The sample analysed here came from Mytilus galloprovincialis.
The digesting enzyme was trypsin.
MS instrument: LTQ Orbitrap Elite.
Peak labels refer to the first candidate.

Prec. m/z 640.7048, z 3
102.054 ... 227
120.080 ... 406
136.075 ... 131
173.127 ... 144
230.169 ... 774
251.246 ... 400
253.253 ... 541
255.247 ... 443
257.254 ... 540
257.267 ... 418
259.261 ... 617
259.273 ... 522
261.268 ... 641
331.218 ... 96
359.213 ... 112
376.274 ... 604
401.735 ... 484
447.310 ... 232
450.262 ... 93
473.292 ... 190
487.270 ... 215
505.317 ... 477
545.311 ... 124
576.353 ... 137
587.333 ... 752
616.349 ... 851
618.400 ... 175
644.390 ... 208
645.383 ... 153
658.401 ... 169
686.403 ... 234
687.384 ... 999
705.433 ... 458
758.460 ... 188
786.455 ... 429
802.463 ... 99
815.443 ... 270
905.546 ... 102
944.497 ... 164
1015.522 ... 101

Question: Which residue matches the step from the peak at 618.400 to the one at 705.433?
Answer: With a residue mass of 87.032, serine (S) matches the gap of 87.033.

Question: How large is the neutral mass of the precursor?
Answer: 1919.093 Da, which is the difference m/z − 1.00728 multiplied by 3.

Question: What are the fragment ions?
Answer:
376.274,y1
505.317,y2
618.400,y3
705.433,y4
905.546,y6
331.218,b1
616.349,b4
687.384,b5
786.455,b6
758.460,a6
102.054,immonium E
230.169,tag ion

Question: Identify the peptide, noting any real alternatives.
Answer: [TMT6plex]-TGLDAVQTSISLEK[TMT6plex] - very high, 99%

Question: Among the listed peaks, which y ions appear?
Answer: y1, y2, y3, y4 and y6.

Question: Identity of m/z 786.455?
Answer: m/z 786.455 is assigned as b6, that is, the first 6 residues (TGLDAV), charge 1+.

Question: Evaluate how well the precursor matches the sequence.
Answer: The m/z calculates to 640.7066, so the error is -2.9 ppm.

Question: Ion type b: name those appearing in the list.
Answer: b1, b4, b5 and b6.